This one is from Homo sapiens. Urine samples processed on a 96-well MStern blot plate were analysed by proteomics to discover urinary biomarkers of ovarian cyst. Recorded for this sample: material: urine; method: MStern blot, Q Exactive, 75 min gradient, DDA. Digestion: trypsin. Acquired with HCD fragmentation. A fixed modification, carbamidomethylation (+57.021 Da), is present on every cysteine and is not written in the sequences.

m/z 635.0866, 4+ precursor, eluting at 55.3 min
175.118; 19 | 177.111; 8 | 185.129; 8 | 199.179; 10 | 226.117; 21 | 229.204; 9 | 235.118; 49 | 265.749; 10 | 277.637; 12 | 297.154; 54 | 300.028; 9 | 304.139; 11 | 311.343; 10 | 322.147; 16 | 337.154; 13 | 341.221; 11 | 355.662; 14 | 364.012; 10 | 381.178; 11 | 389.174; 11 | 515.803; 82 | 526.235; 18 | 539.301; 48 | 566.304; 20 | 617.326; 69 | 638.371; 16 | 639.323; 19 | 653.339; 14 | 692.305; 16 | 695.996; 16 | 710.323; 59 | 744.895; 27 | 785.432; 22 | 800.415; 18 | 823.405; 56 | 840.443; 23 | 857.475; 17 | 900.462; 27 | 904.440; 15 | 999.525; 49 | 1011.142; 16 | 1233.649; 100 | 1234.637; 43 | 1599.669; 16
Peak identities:
- y1, 175.118
- y5, 539.301
- y6, 638.371
- y7, 785.432
- y8, 900.462
- y9, 999.525
- y11, 1233.649
- y11(2+), 617.326
- y14(2+), 744.895
- y16(2+), 857.475
- b3, 322.147
- b6, 710.323
- b6(2+), 355.662
- b7, 823.405
- y15-NH3(2+), 800.415
- b3-H2O, 304.139
- b6-H2O, 692.305
- internal AL, 185.129
- internal PQ, 226.117
- internal PH, 235.118
- internal PQA, 297.154
- internal HPYQ, 526.235
Peptide matches:
  SPHPYQLPQALAPHVDFVGGLHR via the M+1 peak	high, 90%
Modifications: none | Chemical formula: C117H174N34O30 | Explained intensity: 65% | Bond coverage: 11 of 22 | Protein match: Tripeptidyl-peptidase 1 (TPP1, O14773) | Position in protein: 153-175 | Taxon: Homo sapiens | Order taken from the database: S1-H3, P4-Q6, P8-Q9, A10-A12, P13-H14, G19-H22